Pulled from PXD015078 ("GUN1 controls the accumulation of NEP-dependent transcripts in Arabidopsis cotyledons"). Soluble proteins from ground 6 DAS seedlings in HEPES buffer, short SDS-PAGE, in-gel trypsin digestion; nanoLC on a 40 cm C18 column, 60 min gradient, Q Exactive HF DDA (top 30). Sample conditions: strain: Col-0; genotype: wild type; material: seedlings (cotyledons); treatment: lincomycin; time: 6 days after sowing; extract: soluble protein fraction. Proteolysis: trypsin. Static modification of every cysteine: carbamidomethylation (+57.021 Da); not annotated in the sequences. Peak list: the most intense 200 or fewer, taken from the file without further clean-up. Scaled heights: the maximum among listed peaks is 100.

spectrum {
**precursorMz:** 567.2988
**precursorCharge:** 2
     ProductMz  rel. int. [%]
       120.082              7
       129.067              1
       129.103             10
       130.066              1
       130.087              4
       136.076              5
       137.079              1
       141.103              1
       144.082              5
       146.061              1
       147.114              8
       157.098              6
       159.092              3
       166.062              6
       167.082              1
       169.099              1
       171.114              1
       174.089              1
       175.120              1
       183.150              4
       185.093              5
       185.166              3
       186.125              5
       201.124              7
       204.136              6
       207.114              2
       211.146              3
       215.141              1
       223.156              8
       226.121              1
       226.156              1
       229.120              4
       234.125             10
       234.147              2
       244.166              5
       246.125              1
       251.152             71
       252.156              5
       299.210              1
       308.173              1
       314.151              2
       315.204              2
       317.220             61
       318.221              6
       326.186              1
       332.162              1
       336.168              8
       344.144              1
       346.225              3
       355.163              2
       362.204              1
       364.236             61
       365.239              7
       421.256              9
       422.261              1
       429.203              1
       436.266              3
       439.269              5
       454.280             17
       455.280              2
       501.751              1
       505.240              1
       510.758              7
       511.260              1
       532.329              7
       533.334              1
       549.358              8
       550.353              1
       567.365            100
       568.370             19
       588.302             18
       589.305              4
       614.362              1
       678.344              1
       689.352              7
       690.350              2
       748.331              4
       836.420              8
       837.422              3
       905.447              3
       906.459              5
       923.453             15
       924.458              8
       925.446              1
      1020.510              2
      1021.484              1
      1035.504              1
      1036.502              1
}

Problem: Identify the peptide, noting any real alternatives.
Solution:
1) LPSFTPEQSK (near certain)

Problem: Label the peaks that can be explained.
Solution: 147.114 -> y1, 234.147 -> y2, 362.204 -> y3, 588.302 -> y5, 689.352 -> y6, 836.420 -> y7, 923.453 -> y8, 1020.510 -> y9, 510.758 -> y9++, 211.146 -> b2, 129.103 -> y1-H2O, 130.087 -> y1-NH3, 905.447 -> y8-H2O, 501.751 -> y9-H2O++, 183.150 -> a2, 314.151 -> int(PSF-H2O), 332.162 -> int(PSF), 355.163 -> int(PEQ), 120.082 -> immonium F, 511.260 -> y9++ 13C, 589.305 -> y5 13C, 690.350 -> y6 13C, 837.422 -> y7 13C, 924.458 -> y8 13C

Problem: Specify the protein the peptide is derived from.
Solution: Beta-glucosidase 26, peroxisomal (BGLU26, O64883), residues 303 to 312 (not unique: other genes encoding it, 7).

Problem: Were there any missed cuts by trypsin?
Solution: No site was missed.

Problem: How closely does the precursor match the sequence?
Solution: The computed m/z is 567.2955; the error is therefore +5.8 ppm.

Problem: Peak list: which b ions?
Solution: b2.